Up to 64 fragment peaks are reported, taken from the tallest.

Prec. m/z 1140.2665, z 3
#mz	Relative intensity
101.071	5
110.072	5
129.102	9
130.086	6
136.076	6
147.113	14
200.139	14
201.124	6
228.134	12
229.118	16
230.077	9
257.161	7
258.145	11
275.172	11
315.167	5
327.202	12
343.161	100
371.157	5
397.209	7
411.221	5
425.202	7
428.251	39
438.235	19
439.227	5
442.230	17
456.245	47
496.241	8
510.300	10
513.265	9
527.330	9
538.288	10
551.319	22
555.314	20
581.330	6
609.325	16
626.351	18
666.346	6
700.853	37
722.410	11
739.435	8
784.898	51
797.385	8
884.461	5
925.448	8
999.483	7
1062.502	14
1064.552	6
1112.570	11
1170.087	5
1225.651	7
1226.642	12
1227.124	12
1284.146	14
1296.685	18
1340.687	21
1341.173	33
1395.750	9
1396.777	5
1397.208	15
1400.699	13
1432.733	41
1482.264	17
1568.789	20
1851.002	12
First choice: LDNLVAILDINRLGQSDPAPLQHQMDIYQK (prob. 99%)
Modifications: none
Molecular formula: C150H244N42O47S
Calculated monoisotopic mass: 3417.7715 Da
Precursor error: +1.8 ppm
Share of listed intensity explained: 78%
Bonds covered: 18 of 29
Source protein: Transketolase (TKT, P29401)
Location: 175-204
Taxon: Homo sapiens
Neutral mass: 3417.778 Da
Ion assignments: imm. Q = 101.071, imm. H = 110.072, y1-H2O = 129.102, y1-NH3 = 130.086, imm. Y = 136.076, y1 = 147.113, internal NL-CO = 200.139, a2 = 201.124, internal NL = 228.134, b2 = 229.118, internal DN = 230.077, y2-H2O = 257.161, y2-NH3 = 258.145, y2 = 275.172, a3 = 315.167, internal NLV = 327.202, b3 = 343.161, internal SDPA = 371.157, a4 = 428.251, y3 = 438.235, internal DNLV = 442.230, b4 = 456.245, b5-NH3 = 538.288, y4 = 551.319, b5 = 555.314, b6-NH3 = 609.325, b6 = 626.351, y5 = 666.346, y11 2+ = 700.853, b7-NH3 = 722.410, b7 = 739.435, y13 2+ = 784.898, y6 = 797.385, y7 = 925.448, y8 = 1062.502, y20 2+ = 1170.087, y22 2+ = 1284.146, y23 2+ = 1340.687, y11 = 1400.699, y25 2+ = 1432.733, y26 2+ = 1482.264, y13 = 1568.789, b17 = 1851.002

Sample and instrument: In terms of species, the sample is from Homo sapiens. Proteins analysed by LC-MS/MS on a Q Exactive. Experimental condition: method: Q Exactive, LC-MS/MS. The digesting enzyme was trypsin. For these spectra the fragmentation method was HCD.